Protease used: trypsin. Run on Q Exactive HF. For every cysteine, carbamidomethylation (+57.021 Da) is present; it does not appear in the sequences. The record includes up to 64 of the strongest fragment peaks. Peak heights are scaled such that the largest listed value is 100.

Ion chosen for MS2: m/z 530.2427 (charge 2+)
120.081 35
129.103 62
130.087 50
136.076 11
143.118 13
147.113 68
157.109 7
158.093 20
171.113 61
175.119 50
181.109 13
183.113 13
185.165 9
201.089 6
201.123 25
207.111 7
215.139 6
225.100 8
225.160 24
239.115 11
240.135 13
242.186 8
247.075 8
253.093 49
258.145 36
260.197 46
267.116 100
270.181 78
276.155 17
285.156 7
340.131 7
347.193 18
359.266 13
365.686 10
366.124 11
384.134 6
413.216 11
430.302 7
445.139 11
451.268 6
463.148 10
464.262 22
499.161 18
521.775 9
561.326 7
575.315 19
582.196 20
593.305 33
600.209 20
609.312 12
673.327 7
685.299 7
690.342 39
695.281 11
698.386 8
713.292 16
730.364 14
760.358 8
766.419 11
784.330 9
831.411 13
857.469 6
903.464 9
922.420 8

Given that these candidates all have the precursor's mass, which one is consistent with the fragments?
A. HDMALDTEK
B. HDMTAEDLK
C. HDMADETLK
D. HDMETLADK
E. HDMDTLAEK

Candidate E, HDMDTLAEK. Matched ions (b and y): 6 for A, 6 for B, 5 for C, 4 for D and 11 for E.

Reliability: 0.99
Peaks accounted for:
ion	m/z
y1	147.113
y2	276.155
y3	347.193
y5	561.326
y8	922.420
b2	253.093
b3	384.134
b4	499.161
b5	600.209
b6	713.292
b7	784.330
y1-H2O	129.103
y1-NH3	130.087
y2-H2O	258.145
b3-H2O	366.124
b5-H2O	582.196
b6-H2O	695.281
a2	225.100
a6	685.299
int DMDT	463.148